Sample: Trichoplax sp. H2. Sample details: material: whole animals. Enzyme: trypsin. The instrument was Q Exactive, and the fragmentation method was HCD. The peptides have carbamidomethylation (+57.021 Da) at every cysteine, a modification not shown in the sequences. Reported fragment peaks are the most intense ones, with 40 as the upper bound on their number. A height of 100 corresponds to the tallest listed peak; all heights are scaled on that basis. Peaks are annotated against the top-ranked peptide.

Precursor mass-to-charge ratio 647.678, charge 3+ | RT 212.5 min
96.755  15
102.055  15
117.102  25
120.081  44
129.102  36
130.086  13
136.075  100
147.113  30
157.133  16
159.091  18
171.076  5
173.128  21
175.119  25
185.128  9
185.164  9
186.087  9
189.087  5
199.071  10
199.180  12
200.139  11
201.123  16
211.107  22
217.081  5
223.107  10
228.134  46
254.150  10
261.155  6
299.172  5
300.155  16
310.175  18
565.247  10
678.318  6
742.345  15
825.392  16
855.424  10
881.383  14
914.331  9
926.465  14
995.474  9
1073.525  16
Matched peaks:
- 102.055: imm(E)
- 120.081: imm(F)
- 129.102: y1-H2O
- 130.086: y1-NH3
- 147.113: y1
- 200.139: a2
- 211.107: b2-NH3
- 228.134: b2
- 261.155: y2
- 299.172: b3
- 742.345: y7
- 855.424: y8
- 926.465: y9
- 1073.525: y10
Top candidate: VQASLAANIFAISGHAENK
Confidence in the match: fairly confident
Other contenders: nothing close
Source protein: Transcription factor BTF3 (TRIADDRAFT_64133, B3S3N5)